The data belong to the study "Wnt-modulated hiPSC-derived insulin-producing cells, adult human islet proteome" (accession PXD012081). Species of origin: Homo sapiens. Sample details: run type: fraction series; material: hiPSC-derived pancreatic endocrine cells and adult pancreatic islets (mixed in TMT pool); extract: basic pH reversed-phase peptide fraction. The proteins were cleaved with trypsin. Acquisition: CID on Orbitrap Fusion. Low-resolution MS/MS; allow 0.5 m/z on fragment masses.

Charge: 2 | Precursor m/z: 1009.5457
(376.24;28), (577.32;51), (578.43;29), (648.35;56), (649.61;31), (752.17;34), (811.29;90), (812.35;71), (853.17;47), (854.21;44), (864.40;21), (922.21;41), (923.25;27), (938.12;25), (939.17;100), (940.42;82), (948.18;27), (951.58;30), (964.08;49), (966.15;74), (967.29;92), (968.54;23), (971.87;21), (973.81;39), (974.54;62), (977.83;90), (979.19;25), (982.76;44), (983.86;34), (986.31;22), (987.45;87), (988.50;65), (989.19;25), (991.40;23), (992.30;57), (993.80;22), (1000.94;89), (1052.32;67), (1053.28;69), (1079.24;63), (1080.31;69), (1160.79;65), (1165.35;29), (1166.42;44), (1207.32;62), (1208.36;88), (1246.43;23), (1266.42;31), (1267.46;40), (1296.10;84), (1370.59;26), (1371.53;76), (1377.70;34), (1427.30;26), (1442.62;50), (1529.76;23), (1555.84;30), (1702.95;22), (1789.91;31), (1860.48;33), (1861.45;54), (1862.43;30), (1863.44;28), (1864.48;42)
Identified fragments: 376.24: y1 +K[TMT6plex], 577.32: y3 +SN, 648.35: y4 +A, 811.29: y5 +Y, 939.17: y6 +Q, 1052.32: y7 +L, 1165.35: y8 +L, 1266.42: y9 +T, 752.17: b4, 853.17: b5 +T, 966.15: b6 +L, 1079.24: b7 +L, 1207.32: b8 +Q, 1370.59: b9 +Y, 948.18: b6-H2O
Top hit: [TMT6plex]-SFC[Carbamidomethyl]QTLLQYASNK[TMT6plex], probability 99%
Precursor mass error: +3.0 ppm
Share of listed intensity explained: 26%
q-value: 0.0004
From protein: Zinc finger protein Rlf (RLF, Q13129)